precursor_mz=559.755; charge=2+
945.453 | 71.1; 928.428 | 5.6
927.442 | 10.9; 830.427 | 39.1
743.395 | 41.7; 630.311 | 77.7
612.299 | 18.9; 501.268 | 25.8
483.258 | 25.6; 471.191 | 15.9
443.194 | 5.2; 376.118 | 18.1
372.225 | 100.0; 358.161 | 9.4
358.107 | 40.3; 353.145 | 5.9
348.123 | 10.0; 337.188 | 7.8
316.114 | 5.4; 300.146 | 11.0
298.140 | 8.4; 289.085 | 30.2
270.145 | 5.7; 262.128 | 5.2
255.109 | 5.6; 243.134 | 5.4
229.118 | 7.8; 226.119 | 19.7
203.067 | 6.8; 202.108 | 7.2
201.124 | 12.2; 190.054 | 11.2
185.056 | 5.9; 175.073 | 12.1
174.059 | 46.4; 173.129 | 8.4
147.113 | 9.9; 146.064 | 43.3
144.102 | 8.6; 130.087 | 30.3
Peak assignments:
* 147.113 = y1 +K
* 372.225 = y3 +PQ
* 501.268 = y4 +E
* 630.311 = y5 +E
* 743.395 = y6 +L
* 830.427 = y7 +S
* 945.453 = y8 +D
* 174.059 = b1 +[Acetyl]-M
* 289.085 = b2 +D
* 376.118 = b3 +S
* 130.087 = y1-NH3
* 483.258 = y4-H2O
* 612.299 = y5-H2O
* 927.442 = y8-H2O
* 928.428 = y8-NH3
* 358.107 = b3-H2O
* 471.191 = b4-H2O
* 146.064 = a1
* 348.123 = a3
* 173.129 = int SL-CO
* 175.073 = int DS-CO
* 185.056 = int DS-H2O
* 201.124 = int SL
* 203.067 = int DS
* 226.119 = int PQ
* 243.134 = int LE
Best hit: [Acetyl]-MDSLEEPQK - 50% / [Acetyl]-MDSIEEPQK - 50%
Mass alone cannot separate the I and L versions.
Precursor neutral mass: 1117.495 Da

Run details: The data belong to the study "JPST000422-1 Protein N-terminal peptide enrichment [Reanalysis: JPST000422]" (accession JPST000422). Conditions of this sample: run type: fraction series; organism: Homo sapiens; strain: HEK293T; material: cells; extract: TrypN digest, SCX salt gradient fractionation; fraction: SCX fraction 4. Digested with trypsin. Instrument = Orbitrap Fusion Lumos.